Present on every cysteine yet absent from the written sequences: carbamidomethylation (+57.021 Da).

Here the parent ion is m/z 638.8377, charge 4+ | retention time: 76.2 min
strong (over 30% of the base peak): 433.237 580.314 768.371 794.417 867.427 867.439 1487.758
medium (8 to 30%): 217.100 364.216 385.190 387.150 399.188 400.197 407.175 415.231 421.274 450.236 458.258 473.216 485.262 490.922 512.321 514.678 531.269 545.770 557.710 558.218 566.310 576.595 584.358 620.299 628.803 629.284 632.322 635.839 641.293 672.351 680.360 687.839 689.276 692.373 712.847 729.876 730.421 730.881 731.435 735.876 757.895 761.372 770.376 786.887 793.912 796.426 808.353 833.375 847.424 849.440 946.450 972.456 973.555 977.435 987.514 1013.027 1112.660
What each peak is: 433.237 [y(4)]; 580.314 [y(5) +F]; 768.371 [y(7) +MG]; 867.439 [y(8) +V]; 1487.758 [b(14)]; 793.912 [b(15)²⁺ +V]; 415.231 [y(4)-H2O]; 620.299 [y(6)-NH3]; 849.440 [y(8)-H2O]; 796.426 [b(8)-H2O]; 735.876 [b(14)-NH3²⁺]; 407.175 [internal MGFA]
Proposed peptide: INVALSESTSKLDEVVVMGFASQK
Chance of being right: 0.90
Modified residues: none
Formula: C111H186N28O38S
Precursor error: +0.5 ppm
Matched intensity: 35%
Backbone bonds with an ion: 6 of 23
Organism: Flavobacterium johnsoniae
Order not fixed by the main ion series: I1-E14, M18-G19, A21-K24

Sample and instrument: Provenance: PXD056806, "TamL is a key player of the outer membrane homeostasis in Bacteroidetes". The sample comes from Flavobacterium johnsoniae. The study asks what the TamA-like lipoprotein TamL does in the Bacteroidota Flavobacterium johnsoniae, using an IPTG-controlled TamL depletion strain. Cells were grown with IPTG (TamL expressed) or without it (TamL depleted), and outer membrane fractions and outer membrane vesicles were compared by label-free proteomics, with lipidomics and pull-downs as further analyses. Recorded for this sample: medium: CYE medium. Protease for the digest: trypsin. The instrument used was timsTOF Pro.